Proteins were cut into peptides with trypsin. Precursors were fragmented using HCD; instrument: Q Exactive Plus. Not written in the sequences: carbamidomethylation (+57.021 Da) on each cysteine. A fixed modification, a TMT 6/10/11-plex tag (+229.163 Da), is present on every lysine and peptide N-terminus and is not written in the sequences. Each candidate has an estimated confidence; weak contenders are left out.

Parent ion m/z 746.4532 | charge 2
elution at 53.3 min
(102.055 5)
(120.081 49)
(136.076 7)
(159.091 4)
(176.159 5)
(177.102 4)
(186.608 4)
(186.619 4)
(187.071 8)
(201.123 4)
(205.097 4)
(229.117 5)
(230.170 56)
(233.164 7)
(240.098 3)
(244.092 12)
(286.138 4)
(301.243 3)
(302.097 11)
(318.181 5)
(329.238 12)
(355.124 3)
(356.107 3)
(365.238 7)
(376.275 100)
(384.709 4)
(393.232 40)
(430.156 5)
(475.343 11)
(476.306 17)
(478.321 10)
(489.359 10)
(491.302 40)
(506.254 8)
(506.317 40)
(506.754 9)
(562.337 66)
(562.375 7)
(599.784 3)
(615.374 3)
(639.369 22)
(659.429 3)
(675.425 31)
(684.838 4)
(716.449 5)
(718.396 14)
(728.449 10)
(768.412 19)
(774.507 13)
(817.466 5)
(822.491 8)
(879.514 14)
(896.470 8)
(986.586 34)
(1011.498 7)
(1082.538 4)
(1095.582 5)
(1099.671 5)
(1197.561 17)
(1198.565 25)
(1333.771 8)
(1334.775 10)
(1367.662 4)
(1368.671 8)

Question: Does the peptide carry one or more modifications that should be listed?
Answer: Nope.

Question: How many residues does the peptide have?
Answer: A total of 8 residues.

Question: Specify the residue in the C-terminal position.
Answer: Lysine (K)

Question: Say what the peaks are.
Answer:
376.275 y1
489.359 y2
774.507 y4
986.586 y6
1099.671 y7
393.232 b1
506.317 b2
718.396 b4
817.466 b5
365.238 a1
478.321 a2
136.076 imm(Y)
159.091 imm(W)
230.170 tag ion

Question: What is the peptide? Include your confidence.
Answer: YIPDVWLK (99%)

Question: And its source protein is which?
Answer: Probable membrane transporter protein (DQK91_21235, A0A6P1ZBU5), residues 366 to 373.

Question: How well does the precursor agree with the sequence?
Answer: +1.0 ppm, based on a calculated m/z of 746.4524.